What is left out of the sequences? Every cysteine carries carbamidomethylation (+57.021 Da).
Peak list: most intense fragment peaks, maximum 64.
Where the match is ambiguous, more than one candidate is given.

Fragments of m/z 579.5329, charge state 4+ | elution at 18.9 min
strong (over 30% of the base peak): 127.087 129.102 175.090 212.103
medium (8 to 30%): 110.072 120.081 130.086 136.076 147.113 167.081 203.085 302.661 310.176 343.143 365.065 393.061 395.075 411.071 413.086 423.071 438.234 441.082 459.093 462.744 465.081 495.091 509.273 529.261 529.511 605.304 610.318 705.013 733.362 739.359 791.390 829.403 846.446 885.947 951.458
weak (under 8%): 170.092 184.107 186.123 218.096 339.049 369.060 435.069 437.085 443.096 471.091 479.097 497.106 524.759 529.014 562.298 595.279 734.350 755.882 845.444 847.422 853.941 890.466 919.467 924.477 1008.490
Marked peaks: 120.081 = F immonium, 129.102 = y1-H2O, 130.086 = y1-NH3, 136.076 = Y immonium, 147.113 = y1, 175.090 = a2, 203.085 = b2, 310.176 = y2, 343.143 = int MPN, 438.234 = y4, 462.744 = y9++, 509.273 = y5, 529.014 = y19++++, 529.261 = y19++++ iso1, 529.511 = y19++++ iso2, 610.318 = y6, 705.013 = y19+++, 739.359 = y7, 755.882 = y14++, 829.403 = y15++, 853.941 = y16-CH4SO++, 885.947 = y16++, 919.467 = y17-CH4SO++, 924.477 = y9, 951.458 = y17++, 1008.490 = y18++
Rank 1: AMPNMLM[+15.9949]FRPADGKETAGAYK
ID confidence: almost certain, 98%
Runners-up: none found
Calculated monoisotopic mass: 2314.0908 Da; Precursor error: +5.0 ppm; Source protein: transketolase (LOC100837200, I1H1V5); Taxon: Brachypodium distachyon

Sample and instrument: Sample source (organism): Brachypodium distachyon. Recorded for this sample: material: leaf; health: healthy; extract: co-immunoprecipitation eluate, in-gel trypsin digest. Digestion of the proteins employed trypsin. Precursors were fragmented using HCD; instrument: Q Exactive HF.